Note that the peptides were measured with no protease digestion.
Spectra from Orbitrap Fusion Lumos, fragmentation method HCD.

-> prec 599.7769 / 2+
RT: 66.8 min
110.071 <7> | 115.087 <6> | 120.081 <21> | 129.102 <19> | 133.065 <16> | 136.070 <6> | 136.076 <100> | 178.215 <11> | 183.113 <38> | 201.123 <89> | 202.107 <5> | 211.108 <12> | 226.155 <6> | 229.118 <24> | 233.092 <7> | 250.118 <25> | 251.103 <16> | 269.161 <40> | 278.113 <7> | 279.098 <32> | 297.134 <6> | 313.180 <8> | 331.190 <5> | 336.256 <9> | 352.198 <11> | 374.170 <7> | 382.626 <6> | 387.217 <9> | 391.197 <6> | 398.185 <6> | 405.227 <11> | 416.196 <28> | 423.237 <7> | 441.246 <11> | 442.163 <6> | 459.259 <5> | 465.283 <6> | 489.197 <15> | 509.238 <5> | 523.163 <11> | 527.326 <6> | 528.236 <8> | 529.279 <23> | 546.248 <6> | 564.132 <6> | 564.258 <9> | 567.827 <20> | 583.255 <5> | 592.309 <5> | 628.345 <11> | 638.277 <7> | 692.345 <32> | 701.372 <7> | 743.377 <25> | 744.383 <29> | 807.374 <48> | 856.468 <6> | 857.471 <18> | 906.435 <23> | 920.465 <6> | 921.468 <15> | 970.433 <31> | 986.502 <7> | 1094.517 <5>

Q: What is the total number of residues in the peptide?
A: 9 residues.

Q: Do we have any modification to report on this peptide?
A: Yes, modified as follows: oxidation on M7.

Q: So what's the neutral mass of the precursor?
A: 1197.539 Da [(m/z − 1.00728) × 2].

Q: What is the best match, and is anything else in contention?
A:
1. EVYDYIM(ox)HI (secure, 99%)

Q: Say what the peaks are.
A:
mz,ion
110.071,H immonium
136.076,Y immonium
201.123,a2
211.108,b2-H2O
229.118,b2
251.103,internal YD-CO
269.161,y2
279.098,internal YD
352.198,y3-CH4SO
374.170,b3-H2O
398.185,y3-H2O
416.196,y3
442.163,internal YDY
465.283,y4-CH4SO
489.197,b4-H2O
529.279,y4
628.345,y5-CH4SO
692.345,y5
743.377,y6-CH4SO
807.374,y6
906.435,y7-CH4SO
970.433,y7

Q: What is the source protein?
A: Calcitonin gene-related peptide type 1 receptor (CALCRL, Q16602), residues 363 to 371.

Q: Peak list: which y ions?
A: y2, y3, y4, y5, y6 and y7.

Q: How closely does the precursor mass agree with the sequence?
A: The calculated m/z is 599.7761, so the error is +1.4 ppm.

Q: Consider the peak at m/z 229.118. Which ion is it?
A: That peak, m/z 229.118, is b2: the first 2 residues (EV), charge 1+.